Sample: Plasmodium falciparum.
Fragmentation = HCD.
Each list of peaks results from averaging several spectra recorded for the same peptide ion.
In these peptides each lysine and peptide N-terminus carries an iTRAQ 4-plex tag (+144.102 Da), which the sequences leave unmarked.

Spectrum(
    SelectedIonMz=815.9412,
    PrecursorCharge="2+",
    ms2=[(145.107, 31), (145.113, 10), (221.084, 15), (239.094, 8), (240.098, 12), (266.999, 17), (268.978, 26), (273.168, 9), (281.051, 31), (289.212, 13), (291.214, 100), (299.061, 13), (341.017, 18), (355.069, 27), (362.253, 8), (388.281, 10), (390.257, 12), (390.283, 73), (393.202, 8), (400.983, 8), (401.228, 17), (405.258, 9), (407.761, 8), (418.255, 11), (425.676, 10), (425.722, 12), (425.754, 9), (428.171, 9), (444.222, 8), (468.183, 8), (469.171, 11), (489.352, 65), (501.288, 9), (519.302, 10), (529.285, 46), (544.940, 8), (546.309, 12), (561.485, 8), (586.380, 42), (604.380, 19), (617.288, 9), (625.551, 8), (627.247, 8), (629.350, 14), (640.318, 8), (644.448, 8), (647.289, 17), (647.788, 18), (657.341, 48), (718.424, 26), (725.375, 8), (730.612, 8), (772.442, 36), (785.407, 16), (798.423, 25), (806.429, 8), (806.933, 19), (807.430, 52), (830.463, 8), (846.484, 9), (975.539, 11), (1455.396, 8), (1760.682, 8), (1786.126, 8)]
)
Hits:
- QQQQQQNDVVK	almost certain, 99%
PTMs: only the fixed ones | Theoretical neutral mass: 1629.8678 Da | Explained intensity: 48% | Order taken from the database: none
Interpreted peaks:
y(1): 291.214
y(2): 390.283
y(3): 489.352
prec-NH3²⁺: 807.430
b(4): 657.341
b(3): 529.285
tag ion: 145.107
y(5): 718.424
prec-H2O²⁺: 806.933
y(4): 604.380
b(2): 401.228
b(5): 785.407
a(4): 629.350
y(6): 846.484
a(3): 501.288
b(1): 273.168
b(4)-NH3: 640.318